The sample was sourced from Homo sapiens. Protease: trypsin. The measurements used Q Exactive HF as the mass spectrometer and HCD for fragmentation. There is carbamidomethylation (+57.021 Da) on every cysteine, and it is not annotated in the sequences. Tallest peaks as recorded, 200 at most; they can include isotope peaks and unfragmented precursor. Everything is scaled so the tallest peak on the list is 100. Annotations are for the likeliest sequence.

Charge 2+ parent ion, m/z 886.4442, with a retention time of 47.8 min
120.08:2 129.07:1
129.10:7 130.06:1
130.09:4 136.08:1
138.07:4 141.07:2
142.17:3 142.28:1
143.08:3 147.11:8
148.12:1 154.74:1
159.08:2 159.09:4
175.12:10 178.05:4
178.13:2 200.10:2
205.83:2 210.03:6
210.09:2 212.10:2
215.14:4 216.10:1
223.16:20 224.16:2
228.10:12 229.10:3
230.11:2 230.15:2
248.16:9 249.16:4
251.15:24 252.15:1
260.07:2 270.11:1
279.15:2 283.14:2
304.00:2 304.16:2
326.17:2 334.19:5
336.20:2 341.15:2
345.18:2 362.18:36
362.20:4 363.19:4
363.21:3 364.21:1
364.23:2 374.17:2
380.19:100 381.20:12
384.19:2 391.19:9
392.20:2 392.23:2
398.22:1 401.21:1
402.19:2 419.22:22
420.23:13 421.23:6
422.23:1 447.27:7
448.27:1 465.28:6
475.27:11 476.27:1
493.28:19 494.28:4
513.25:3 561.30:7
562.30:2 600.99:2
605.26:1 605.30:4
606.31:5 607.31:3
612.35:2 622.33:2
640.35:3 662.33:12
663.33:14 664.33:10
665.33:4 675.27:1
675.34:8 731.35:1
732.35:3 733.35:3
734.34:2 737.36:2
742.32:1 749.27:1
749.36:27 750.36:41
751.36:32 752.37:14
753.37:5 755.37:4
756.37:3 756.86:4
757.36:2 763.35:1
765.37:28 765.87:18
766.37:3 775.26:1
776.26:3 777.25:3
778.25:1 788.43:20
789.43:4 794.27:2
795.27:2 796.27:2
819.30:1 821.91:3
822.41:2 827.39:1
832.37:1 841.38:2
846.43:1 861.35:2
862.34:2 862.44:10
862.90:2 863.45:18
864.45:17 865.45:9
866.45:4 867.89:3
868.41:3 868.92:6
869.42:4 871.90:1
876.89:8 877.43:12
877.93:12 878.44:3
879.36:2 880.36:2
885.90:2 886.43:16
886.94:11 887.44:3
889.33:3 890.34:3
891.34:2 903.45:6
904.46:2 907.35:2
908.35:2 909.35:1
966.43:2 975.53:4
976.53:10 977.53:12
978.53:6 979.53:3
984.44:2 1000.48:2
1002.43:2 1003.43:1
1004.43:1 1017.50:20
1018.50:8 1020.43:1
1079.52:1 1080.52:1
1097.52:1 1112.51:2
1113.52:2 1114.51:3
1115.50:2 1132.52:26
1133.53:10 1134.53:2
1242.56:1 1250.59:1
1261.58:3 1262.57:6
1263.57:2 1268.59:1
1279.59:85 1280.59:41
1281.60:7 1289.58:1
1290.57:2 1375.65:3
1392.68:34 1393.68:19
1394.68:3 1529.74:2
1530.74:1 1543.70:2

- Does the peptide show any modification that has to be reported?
  Nope.

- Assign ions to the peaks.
  175.12 (y1 +R), 304.16 (y2 +E), 391.19 (y3 +S), 561.30 (y5 +GI), 675.34 (y6 +N), 788.43 (y7 +L), 903.45 (y8 +D), 1017.50 (y9 +N), 1132.52 (y10 +D), 1279.59 (y11 +F), 1392.68 (y12 +I), 1529.74 (y13 +H), 765.37 (y13^2+), 821.91 (y14^2+ +L), 380.19 (b3 +ELH), 493.28 (b4 +I), 640.35 (b5 +F), 755.37 (b6 +D), 984.44 (b8 +ND), 1097.52 (b9 +L), 1268.59 (b11 +NG), 374.17 (y3-NH3), 1000.48 (y9-NH3), 1114.51 (y10-H2O), 1115.50 (y10-NH3), 1261.58 (y11-H2O), 1262.57 (y11-NH3), 1375.65 (y12-NH3), 756.86 (y13-NH3^2+), 362.18 (b3-H2O), 475.27 (b4-H2O), 622.33 (b5-H2O), 737.36 (b6-H2O), 966.43 (b8-H2O), 1079.52 (b9-H2O), 1250.59 (b11-H2O), 215.14 (a2), 465.28 (a4), 612.35 (a5), 877.43 (parent-H2O^2+), 886.43 (parent^2+), 223.16 (int LH-CO), 251.15 (int LH), 364.23 (int LHI), 398.22 (int HIF), 513.25 (int HIFD), 120.08 (imm. F), 224.16 (int LH-CO isotope), 252.15 (int LH isotope), 363.19 (b3-H2O isotope), 381.20 (b3 isotope), 392.20 (y3 isotope), 476.27 (b4-H2O isotope), 494.28 (b4 isotope), 562.30 (y5 isotope), 756.37 (b6 isotope), 757.36 (y13-NH3^2+ isotope), 765.87 (y13^2+ isotope), 766.37 (y13^2+ 2nd isotope), 789.43 (y7 isotope), 822.41 (y14^2+ isotope), 877.93 (parent-H2O^2+ isotope), 878.44 (parent-H2O^2+ 2nd isotope), 886.94 (parent^2+ isotope), 887.44 (parent^2+ 2nd isotope), 904.46 (y8 isotope), 1018.50 (y9 isotope), 1080.52 (b9-H2O isotope), 1133.53 (y10 isotope), 1134.53 (y10 2nd isotope), 1263.57 (y11-NH3 isotope), 1280.59 (y11 isotope), 1281.60 (y11 2nd isotope), 1393.68 (y12 isotope), 1394.68 (y12 2nd isotope), 1530.74 (y13 isotope)

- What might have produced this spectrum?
  ELHIFDNDLNGISER - good

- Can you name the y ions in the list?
  y1, y2, y3, y5, y6, y7, y8, y9, y10, y11, y12, y13 and y14.

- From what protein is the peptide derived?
  NACHT, LRR and PYD domains-containing protein 11 (NLRP11, P59045), residues 637 to 651.

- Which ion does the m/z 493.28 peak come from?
  The ion b4 accounts for m/z 493.28: the first 4 residues (ELHI), charge 1+.